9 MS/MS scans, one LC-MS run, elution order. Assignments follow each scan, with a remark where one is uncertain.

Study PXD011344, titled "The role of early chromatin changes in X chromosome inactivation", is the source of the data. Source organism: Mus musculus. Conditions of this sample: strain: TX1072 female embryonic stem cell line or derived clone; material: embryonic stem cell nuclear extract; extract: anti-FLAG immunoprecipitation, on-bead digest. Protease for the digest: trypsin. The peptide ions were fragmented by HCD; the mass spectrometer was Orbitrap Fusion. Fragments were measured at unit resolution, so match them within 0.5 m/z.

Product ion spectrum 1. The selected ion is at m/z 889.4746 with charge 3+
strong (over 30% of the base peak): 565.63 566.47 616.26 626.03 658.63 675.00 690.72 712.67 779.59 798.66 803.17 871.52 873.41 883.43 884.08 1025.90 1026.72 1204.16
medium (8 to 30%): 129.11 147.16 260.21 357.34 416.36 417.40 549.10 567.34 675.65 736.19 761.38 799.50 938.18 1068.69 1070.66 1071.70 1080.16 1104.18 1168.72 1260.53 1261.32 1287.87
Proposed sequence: RSEKDVKPRPADTDHAAFIAEALK isolated at M+1 90%
Mods: none; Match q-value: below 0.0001; From protein: Mitochondrial fission regulator 1 (Mtfr1, Q99MB2); Residues: 253-276; Taxon: Mus musculus; Observed mass: 2665.402 Da (M+1 peak)
Assigned peaks: 129.11 (a1 or y1-18); 147.16 (y1); 260.21 (y2); 549.10 (b9(2+)); 616.26 (b5); 626.03 (b17(3+)); 675.00 (b18(3+)); 690.72 (b12(2+)); 712.67 (b19(3+)); 736.19 (b20(3+)); 798.66 (b14(2+)); 803.17 (b22(3+)); 883.43 (parent-18(3+)); 938.18 (b17(2+)); 1025.90 (y19(2+)); 1070.66 (y10); 1260.53 (b23(2+))

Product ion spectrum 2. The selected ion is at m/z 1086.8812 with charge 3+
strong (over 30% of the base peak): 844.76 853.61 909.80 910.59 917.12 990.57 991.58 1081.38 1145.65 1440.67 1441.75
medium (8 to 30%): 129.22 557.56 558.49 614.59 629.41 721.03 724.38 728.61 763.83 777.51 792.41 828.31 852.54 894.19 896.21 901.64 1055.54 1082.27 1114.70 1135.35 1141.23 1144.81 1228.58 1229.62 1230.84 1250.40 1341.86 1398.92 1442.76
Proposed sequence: LNGHQLENHALKVSYIPDEQITQGPENGR isolated at M+1 40%; alternatively LN[Deamidated]GHQLENHALKVSYIPDEQITQGPENGR 15%; alternatively LNGHQLEN[Deamidated]HALKVSYIPDEQITQGPENGR 10%
A deamidated peptide is hard to tell from a heavier isotope of the unmodified one.
Observed mass: 3257.622 Da (M+1 peak)
Assigned peaks under the best match: 614.59 (b11(2+)); 629.41 (y6); 721.03 (y13(2+)); 777.51 (y14(2+)); 792.41 (b7); 896.21 (b24(3+)); 909.80 (b16(2+)); 1114.70 (b10); 1135.35 (b20-18(2+)); 1228.58 (y11); 1229.62 (y11 M+1); 1440.67 (y13)

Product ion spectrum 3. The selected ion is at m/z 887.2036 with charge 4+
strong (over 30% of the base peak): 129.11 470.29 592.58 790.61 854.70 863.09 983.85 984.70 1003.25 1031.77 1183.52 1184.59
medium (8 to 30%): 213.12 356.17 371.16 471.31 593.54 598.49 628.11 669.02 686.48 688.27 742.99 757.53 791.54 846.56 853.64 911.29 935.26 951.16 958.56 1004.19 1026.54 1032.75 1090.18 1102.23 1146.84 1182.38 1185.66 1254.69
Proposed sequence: IEKVKPPPS[Phospho]PTTEGPSLQPDLAPEEAAGTQRPK 80%; alternatively IEKVKPPPSPT[Phospho]TEGPSLQPDLAPEEAAGTQRPK 5%
Positional isomers that this scan does not fully resolve.
From protein: PALM2-AKAP2 fusion protein (Pakap, O54931); Residues: 987-1019; Taxon: Mus musculus; Observed mass: 3544.785 Da
Assigned peaks under the best match: 129.11 (y1-18); 371.16 (b3); 470.29 (b4); 471.31 (b4 M+1); 592.58 (y11(2+)); 598.49 (b5); 628.11 (b11(2+) or y12(2+)); 686.48 (y6); 688.27 (y20(3+)); 742.99 (b13(2+)); 757.53 (y7); 790.61 (y15(2+)); 854.70 (y16(2+)); 863.09 (parent-98(4+)); 911.29 (y17(2+) or b17-18(2+)); 935.26 (b18-98(2+)); 951.16 (y27(3+) or y28-98(3+)); 958.56 (b9-98); 1003.25 (y19(2+)); 1026.54 (y29(3+)); 1031.77 (y20(2+)); 1090.18 (b20(2+)); 1102.23 (y31(3+)); 1146.84 (y22(2+) or b21(2+)); 1182.38 (b22(2+)); 1183.52 (y11); 1184.59 (y11 M+1); 1254.69 (y12 or b11)

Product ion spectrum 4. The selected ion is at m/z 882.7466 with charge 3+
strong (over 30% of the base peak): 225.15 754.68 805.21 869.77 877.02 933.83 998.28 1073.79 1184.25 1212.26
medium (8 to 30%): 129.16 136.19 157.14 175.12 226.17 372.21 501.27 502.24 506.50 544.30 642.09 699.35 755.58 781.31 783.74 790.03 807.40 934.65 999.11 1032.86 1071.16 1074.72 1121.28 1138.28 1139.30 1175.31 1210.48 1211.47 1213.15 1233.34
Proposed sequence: SHFEC[Trioxidation]EKETPQSLAFTRGEVFR 90%
Mods: trioxidation on C5; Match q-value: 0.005; From protein: Tight junction protein 2 (Tjp2, Q9Z0U1); Residues: 591-612; Taxon: Mus musculus; Observed mass: 2645.218 Da
Assigned peaks: 157.14 (y1-18); 175.12 (y1); 225.15 (b2); 372.21 (b3); 501.27 (b4); 502.24 (b4 M+1); 506.50 (y8(2+)); 642.09 (y11(2+)); 754.68 (y13(2+)); 781.31 (b6); 805.21 (y14(2+)); 869.77 (y15(2+)); 877.02 (parent-18(3+)); 933.83 (y16(2+)); 998.28 (y17(2+)); 1073.79 (y18(2+)); 1138.28 (y19(2+)); 1211.47 (y20(2+))

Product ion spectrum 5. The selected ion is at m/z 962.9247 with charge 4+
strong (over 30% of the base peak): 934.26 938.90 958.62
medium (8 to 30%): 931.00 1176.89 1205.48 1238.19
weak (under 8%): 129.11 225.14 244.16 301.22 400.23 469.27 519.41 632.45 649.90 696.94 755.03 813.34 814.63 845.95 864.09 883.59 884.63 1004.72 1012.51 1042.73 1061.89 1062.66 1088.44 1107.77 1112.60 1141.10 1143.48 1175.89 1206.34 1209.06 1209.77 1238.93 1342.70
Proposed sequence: HSVSNGPRSDLIEDEELEDTGKGS[Phospho]EDEWEQVGPK 75%
Observed mass: 3847.670 Da
Assigned peaks: 129.11 (y1-18); 225.14 (b2); 244.16 (y2); 301.22 (y3); 400.23 (y4); 519.41 (b10(2+)); 632.45 (b12(2+)); 696.94 (b13(2+)); 813.34 (y14(2+)); 845.95 (b24-98(3+)); 864.09 (y15(2+)); 883.59 (b16(2+)); 931.00 (b17-18(2+)); 938.90 (parent-98(4+)); 958.62 (parent-18(4+)); 1004.72 (b18(2+)); 1042.73 (y18(2+)); 1061.89 (b19(2+)); 1112.60 (b20(2+)); 1205.48 (b22(2+) or y33-98(3+)); 1209.06 (y32(3+)); 1238.19 (y33(3+)); 1342.70 (y12-98)

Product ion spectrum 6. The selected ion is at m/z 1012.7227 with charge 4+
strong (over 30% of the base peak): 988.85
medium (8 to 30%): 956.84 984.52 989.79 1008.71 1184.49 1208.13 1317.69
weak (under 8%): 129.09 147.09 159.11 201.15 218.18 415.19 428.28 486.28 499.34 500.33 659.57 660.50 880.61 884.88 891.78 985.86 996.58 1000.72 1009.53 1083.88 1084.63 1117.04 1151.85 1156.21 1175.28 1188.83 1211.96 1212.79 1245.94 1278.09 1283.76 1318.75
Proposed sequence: DLWASKS[Phospho]DNEETLGRPAQPPNAGESPHSPGVEDAPIAK 35%; alternatively DLWAS[Phospho]KSDNEETLGRPAQPPNAGESPHSPGVEDAPIAK 30%; alternatively DLWASKSDNEETLGRPAQPPNAGES[Phospho]PHSPGVEDAPIAK 15%; alternatively DLWASKSDNEET[Phospho]LGRPAQPPNAGESPHSPGVEDAPIAK 5%
Positional isomers that this scan does not fully resolve.
From protein: LIM domain and actin-binding protein 1 (Lima1, Q9ERG0); Residues: 461-498; Taxon: Mus musculus; Observed mass: 4046.862 Da
Assigned peaks under the best match: 129.09 (y1-18); 147.09 (y1); 159.11 (imm(W)); 218.18 (y2); 415.19 (b3); 428.28 (y4); 486.28 (b4); 499.34 (y5); 659.57 (y13(2+)); 956.84 (b27-98(3+)); 984.52 (y29(3+)); 996.58 (y10); 1317.69 (y13); 1318.75 (y13 M+1)

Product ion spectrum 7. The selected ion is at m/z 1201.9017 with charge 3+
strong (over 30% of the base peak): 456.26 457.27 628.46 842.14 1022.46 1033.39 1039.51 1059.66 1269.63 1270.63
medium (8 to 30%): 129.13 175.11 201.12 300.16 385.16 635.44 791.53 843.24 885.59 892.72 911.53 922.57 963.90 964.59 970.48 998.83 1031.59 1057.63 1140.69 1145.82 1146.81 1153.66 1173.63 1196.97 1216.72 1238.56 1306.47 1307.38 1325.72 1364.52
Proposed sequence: SIASSVQSEPCSGMVSGIISPSDLPDSPGQTMPPSR isolated at M+2 60%
Observed mass: 3602.683 Da (M+2 peak)
Assigned peaks: 175.11 (y1); 201.12 (b2); 456.26 (y4); 457.27 (y4 M+1); 635.44 (y12(2+)); 970.48 (y9); 1039.51 (y10-18); 1057.63 (y10); 1269.63 (y12); 1270.63 (y12 M+1); 1364.52 (b14)

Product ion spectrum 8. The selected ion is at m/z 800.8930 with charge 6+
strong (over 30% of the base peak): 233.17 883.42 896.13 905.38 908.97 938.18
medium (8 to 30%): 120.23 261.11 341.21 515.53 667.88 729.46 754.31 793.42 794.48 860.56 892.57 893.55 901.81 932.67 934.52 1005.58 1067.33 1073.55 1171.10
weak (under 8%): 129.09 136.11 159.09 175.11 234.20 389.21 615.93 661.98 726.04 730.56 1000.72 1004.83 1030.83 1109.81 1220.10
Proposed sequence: LFQLNREVDDLEQWIAEREVVAGSHELGQDYEHVTM[Oxidation]LQER isolated at M+2 75%; alternatively LFQLNREVDDLEQWIAEREVVAGSHELGQDYEHVTM[Oxidation]LQ[Deamidated]ER isolated at M+1 5%
A deamidated peptide is hard to tell from a heavier isotope of the unmodified one.
Observed mass: 4799.314 Da (M+2 peak)
Assigned peaks under the best match: 120.23 (imm(F)); 136.11 (imm(Y)); 159.09 (imm(W)); 175.11 (y1); 233.17 (a2); 261.11 (b2); 389.21 (b3); 515.53 (y8(2+)); 615.93 (b10(2+)); 793.42 (y6); 794.48 (y6 M+1); 883.42 (b7-18); 892.57 (y7); 932.67 (y15(2+)); 1000.72 (b8); 1004.83 (y26(3+)); 1067.33 (y27(3+)); 1109.81 (y28(3+))

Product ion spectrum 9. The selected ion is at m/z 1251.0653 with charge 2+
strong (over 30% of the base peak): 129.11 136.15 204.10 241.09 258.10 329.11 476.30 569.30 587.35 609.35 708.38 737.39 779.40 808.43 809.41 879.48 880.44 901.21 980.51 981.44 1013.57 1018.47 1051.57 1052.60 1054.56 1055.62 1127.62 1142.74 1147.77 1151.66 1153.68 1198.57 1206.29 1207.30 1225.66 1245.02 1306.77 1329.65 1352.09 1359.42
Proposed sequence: EEAQEIDCNDEAVFQAVDFSLK isolated at M+1 90%
Mods: none; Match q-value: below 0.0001; Observed mass: 2500.116 Da (M+1 peak)
Assigned peaks: 129.11 (y1-18); 241.09 (b2-18); 569.30 (b5-18); 587.35 (b5); 609.35 (y5); 708.38 (y6); 779.40 (y7); 1054.56 (y9); 1055.62 (y9 M+1); 1153.68 (y10)